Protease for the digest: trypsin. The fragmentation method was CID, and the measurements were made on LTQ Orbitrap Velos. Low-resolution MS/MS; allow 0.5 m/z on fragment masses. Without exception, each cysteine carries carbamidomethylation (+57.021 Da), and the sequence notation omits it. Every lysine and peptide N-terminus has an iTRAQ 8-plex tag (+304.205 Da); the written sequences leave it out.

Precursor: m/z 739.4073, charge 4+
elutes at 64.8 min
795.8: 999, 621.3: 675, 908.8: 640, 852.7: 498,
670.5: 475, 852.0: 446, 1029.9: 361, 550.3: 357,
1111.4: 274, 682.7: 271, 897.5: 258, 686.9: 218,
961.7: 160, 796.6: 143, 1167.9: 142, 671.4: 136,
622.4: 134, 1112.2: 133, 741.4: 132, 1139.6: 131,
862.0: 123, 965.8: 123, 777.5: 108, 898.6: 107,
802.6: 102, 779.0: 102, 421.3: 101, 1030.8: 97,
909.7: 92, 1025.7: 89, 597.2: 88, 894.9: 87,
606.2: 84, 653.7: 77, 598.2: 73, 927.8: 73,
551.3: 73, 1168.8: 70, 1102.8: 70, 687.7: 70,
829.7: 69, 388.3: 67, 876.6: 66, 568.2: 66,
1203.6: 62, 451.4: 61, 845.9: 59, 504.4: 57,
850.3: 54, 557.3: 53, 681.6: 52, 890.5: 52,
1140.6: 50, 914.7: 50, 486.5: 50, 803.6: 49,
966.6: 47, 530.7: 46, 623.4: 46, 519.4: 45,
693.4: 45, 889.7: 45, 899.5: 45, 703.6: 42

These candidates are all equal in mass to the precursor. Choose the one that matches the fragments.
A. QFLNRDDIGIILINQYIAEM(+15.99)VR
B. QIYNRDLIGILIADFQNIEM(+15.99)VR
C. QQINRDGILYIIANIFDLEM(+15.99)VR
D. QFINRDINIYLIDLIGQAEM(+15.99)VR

A, peptide QFLNRDDIGIILINQYIAEM(+15.99)VR. Ion matches (b and y): 19 for A, 9 for B, 6 for C and 9 for D.

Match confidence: 0.99
Peaks accounted for: 795.8 b11^2, 621.3 y5, 908.8 b13^2, 852.0 b12^2, 1029.9 b15^2, 550.3 y4, 1111.4 b16^2, 682.7 b9^2, 897.5 y7, 1167.9 b17^2, 622.4 y5 13C, 1139.6 y9, 965.8 b14^2, 898.6 y7 13C, 421.3 y3, 1025.7 y8, 597.2 b7^2, 551.3 y4 13C, 1140.6 y9 13C, 693.4 b3